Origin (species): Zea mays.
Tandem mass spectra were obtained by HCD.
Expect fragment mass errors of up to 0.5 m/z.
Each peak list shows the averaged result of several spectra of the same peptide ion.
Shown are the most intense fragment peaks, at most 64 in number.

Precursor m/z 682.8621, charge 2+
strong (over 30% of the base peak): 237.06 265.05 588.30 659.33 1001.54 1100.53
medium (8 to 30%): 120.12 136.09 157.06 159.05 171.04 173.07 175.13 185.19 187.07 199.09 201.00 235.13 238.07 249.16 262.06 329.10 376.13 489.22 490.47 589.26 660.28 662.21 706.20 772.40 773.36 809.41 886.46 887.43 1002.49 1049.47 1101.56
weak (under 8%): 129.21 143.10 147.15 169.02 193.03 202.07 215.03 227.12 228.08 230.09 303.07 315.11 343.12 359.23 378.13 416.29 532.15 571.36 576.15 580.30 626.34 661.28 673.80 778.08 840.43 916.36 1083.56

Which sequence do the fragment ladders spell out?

The precursor has m/z 682.8621 and charge 2+, which gives a neutral mass of 1363.710 Da.

y ladder, read from the C-terminal end, beginning with water plus a proton (19.018):
y1 175.13: +156.11 = R
y2 262.06: +86.93 = S
y3 376.13: +114.07 = N
y4 489.22: +113.09 = L/I
y5 588.30: +99.08 = V
y6 659.33: +71.03 = A
y7 772.40: +113.07 = L/I
y8 886.46: +114.06 = N
y9 1001.54: +115.08 = D
y10 1100.53: +98.99 = V
Beyond the last y ion, up to the whole peptide (MH+): 264.19 = possibly T + Y

b series read N-terminus first; origin at a proton (1.007):
b2 265.05: +264.04 = possibly T + Y
b? 706.20: +441.15 = unidentified residues

These steps get as far as (264.04 Da)VDNLAVLNSR, leaving the gaps open. Read L as L or I.

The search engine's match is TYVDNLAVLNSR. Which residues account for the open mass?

TY accounts for the 264.04 gap (calc. 264.111).
Its calculated mass is 1363.710 Da, and the precursor gives 1363.710.

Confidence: 0.99
Peak assignments:
* 136.09 = imm Y
* 157.06 = y1-H2O
* 175.13 = y1
* 237.06 = a2
* 262.06 = y2
* 265.05 = b2
* 359.23 = y3-NH3
* 376.13 = y3
* 489.22 = y4
* 571.36 = y5-NH3
* 576.15 = b5-NH3
* 588.30 = y5
* 589.26 = y5 iso1
* 659.33 = y6
* 660.28 = y6 iso1
* 673.80 = p-H2O^2
* 706.20 = b6
* 772.40 = y7
* 773.36 = y7 iso1
* 886.46 = y8
* 887.43 = y8 iso1
* 1001.54 = y9
* 1002.49 = y9 iso1
* 1083.56 = y10-NH3
* 1100.53 = y10
* 1101.56 = y10 iso1